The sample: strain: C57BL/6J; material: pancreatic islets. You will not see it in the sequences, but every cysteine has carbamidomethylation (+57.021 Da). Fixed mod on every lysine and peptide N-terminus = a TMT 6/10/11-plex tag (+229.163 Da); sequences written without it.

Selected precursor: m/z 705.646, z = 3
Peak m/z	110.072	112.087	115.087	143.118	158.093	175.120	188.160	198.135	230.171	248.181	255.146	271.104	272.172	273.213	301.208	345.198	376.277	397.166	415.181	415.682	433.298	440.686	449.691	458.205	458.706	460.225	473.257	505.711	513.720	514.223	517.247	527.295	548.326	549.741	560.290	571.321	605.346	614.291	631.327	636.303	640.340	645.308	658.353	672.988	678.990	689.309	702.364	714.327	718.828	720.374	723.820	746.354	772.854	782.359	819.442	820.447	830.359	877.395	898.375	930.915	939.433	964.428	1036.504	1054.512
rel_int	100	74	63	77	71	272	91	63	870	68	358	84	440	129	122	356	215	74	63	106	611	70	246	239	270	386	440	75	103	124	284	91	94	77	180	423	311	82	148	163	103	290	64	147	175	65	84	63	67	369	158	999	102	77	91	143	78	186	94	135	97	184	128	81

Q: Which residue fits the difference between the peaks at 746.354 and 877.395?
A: The spacing comes out at 131.041. That corresponds to methionine (M), residue mass 131.040.

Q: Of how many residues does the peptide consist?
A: 17 residues long.

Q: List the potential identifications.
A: AGDSADMSPCRS[Phospho]PTTPR
ID confidence: 85%
Close rivals: AGDSADMS[Phospho]PCRSPTTPR, probability 15%
The fragments leave the site open.

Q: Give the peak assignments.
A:
112.09  immonium R-17
158.09  y1-17
175.12  y1
230.17  cleaved tag
255.15  y2-17
272.17  y2
273.21  a1
301.21  b1
473.26  b3
560.29  b4
571.32  y5
631.33  b5
636.30  y11-98^2+
640.34  y6-98
672.99  precursor-98^3+
689.31  b11^2+
723.82  b12-98^2+
746.35  b6
772.85  y14-98^2+
830.36  y15-98^2+
877.40  b7
964.43  b8

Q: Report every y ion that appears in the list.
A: y1, y2 and y5.

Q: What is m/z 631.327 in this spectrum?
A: At m/z 631.327 the ion is b5, which denotes the first 5 residues (AGDSA), charge 1+.